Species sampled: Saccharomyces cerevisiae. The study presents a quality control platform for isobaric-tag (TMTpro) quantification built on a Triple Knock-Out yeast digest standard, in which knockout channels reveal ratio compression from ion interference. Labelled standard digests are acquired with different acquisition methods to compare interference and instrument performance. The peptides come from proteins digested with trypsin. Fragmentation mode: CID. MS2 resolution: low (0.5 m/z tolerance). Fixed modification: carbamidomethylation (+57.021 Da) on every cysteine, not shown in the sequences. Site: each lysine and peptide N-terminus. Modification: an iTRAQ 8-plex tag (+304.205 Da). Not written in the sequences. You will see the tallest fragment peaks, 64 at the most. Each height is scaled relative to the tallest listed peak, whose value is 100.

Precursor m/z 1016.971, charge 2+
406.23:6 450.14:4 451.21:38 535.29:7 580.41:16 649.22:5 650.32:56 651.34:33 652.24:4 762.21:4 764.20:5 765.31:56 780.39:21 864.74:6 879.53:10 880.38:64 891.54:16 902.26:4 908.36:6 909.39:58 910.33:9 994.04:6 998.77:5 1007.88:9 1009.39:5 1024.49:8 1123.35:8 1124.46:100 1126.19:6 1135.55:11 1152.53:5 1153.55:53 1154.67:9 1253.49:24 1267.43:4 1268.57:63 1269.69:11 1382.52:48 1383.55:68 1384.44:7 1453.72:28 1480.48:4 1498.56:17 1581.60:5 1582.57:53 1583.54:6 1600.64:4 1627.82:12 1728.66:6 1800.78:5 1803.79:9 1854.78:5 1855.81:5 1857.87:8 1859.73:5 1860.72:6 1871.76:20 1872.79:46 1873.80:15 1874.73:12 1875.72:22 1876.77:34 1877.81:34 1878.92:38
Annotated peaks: y1 (451.21), y2 (580.41), y4 (780.39), y5 (909.39), y6 (1024.49), y7 (1153.55), y8 (1268.57), y9 (1383.55), y10 (1498.56), y11 (1627.82), b1 (406.23), b2 (535.29), b3 (650.32), b4 (765.31), b5 (880.38), b6 (1009.39), b7 (1124.46), b8 (1253.49), b9 (1382.52), b10 (1453.72), b11 (1582.57), y5-H2O (891.54), y7-H2O (1135.55), y10-H2O (1480.48), p-H2O^2 (1007.88), y5 iso1 (910.33), y7 iso1 (1154.67), y8 iso1 (1269.69), y9 iso1 (1384.44), b11 iso1 (1583.54)
Putative peptide: TEDDDEDEEAEK [high, 99%]
PTMs: only the fixed ones
Chemical formula: C68[13C]14H129N19[15N]2O38
Theoretical neutral mass: 2031.9218 Da
Cleavages seen: 11 of 11
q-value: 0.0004
From protein: Eukaryotic translation initiation factor 4B (TIF3, P34167)
Species: Saccharomyces cerevisiae
Measured neutral mass: 2031.927 Da